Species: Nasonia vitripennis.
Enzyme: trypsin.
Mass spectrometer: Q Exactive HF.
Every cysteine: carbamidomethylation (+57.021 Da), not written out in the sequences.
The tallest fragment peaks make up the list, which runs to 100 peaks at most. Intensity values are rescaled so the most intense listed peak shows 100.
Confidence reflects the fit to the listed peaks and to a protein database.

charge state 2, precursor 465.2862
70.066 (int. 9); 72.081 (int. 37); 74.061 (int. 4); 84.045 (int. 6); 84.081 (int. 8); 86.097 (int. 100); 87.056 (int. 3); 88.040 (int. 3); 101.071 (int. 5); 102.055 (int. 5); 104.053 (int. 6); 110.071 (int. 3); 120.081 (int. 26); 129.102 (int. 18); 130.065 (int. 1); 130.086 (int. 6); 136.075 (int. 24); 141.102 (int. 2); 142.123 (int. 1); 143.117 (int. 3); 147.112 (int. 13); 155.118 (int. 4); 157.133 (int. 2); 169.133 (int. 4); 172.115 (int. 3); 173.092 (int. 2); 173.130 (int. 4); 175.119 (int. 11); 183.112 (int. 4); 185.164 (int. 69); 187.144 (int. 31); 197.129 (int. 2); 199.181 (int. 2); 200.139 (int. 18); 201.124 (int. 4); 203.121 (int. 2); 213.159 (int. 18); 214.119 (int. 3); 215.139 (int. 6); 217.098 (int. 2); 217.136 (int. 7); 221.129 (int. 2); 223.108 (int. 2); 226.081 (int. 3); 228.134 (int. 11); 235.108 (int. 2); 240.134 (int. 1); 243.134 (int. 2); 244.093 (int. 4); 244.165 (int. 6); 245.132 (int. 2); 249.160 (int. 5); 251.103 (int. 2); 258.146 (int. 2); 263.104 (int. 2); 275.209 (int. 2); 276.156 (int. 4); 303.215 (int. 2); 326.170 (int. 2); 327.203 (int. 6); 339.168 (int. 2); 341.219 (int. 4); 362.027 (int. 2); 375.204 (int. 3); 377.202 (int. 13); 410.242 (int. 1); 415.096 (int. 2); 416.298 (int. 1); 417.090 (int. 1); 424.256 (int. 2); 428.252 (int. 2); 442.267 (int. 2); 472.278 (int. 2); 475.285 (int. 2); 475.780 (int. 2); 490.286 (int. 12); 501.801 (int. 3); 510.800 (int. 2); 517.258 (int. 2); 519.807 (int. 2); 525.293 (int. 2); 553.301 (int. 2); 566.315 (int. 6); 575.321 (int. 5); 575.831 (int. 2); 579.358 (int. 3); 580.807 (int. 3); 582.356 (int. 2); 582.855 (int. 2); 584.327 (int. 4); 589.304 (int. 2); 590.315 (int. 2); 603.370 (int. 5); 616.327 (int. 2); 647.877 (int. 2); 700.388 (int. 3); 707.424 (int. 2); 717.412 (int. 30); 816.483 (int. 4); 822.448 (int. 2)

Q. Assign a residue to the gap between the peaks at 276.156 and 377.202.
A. The gap is 101.046, which matches threonine (T), residue mass 101.048.

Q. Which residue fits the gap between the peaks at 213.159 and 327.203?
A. The residue mass of asparagine (N) is 114.043, which matches the gap of 114.044.

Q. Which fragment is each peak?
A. y1 +K (147.112), y2 +E (276.156), y3 +T (377.202), y4 +L (490.286), y5 +I (603.370), y6 +N (717.412), y7 +V (816.483), b2 +LV (213.159), b3 +N (327.203), y1-H2O (129.102), y1-NH3 (130.086), y2-H2O (258.146), y4-H2O (472.278), y6-NH3 (700.388), a2 (185.164), int LT-CO (187.144), int LT-H2O (197.129), int NI-CO (200.139), int VN (214.119), int LT (215.139), int NI (228.134), int NIL (341.219), int NILT (442.267), imm(V) (72.081), imm(T) (74.061), imm(E-H2O) (84.045), imm(K-NH3) (84.081), imm(L/I) (86.097), imm(N) (87.056), imm(E) (102.055)

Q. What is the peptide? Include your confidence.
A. LVNILTEK (99%)

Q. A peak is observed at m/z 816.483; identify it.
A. m/z: 816.483 | Ion: y7 | Description: the last 7 residues (VNILTEK), charge 1+

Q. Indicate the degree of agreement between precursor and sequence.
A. With a calculated m/z of 465.2869, the error comes to -1.6 ppm.

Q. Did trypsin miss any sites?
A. Zero missed sites.